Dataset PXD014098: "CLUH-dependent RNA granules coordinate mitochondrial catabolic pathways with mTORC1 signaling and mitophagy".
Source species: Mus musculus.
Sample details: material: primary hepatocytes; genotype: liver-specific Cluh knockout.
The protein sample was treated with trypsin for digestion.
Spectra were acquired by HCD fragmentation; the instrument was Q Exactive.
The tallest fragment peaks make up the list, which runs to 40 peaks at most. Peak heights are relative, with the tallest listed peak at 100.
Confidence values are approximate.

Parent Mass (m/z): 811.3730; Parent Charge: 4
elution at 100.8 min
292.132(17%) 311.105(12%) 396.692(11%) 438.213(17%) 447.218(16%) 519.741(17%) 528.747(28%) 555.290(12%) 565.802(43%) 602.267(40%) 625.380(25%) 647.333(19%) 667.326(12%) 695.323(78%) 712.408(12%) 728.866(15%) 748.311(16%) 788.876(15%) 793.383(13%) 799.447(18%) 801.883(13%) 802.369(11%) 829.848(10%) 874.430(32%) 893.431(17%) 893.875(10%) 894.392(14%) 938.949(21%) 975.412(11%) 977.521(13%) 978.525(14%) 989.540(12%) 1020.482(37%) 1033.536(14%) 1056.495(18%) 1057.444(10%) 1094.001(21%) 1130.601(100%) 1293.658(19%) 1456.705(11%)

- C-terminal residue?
  It is lysine (K).

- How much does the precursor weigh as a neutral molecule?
  M = (m/z − 1.00728) × 4 = 3241.463 Da.

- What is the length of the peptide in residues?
  Number of residues: 27.

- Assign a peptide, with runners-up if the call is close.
  GHRDTGAPTYM[Oxidation]YEYQYYPSFSSPQRPK
Probability: 99%

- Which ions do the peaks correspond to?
  YQ internal 292.132
YM[Oxidation] internal 311.105
b8++ 396.692
b9-H2O++ 438.213
b9++ 447.218
b10-H2O++ 519.741
b10++ 528.747
y10++ 565.802
b11++ 602.267
y5 625.380
y11++ 647.333
a7 667.326
b7 695.323
y6 712.408
y12++ 728.866
b13++ 748.311
y7 799.447
b14++ 829.848
y14++ 874.430
b9 893.431
b15++ 893.875
y15++ 938.949
b16++ 975.412
y16++ 1020.482
y9 1033.536
b10 1056.495
y17++ 1094.001
y10 1130.601
y11 1293.658
y12 1456.705

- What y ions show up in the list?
  y5, y6, y7, y9, y10, y11, y12, y14, y15, y16 and y17.

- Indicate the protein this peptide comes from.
  Carboxylesterase 1F (Ces1f, Q91WU0), residues 434 to 460.

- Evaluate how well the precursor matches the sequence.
  The error is +2.0 ppm relative to the theoretical m/z of 811.3714.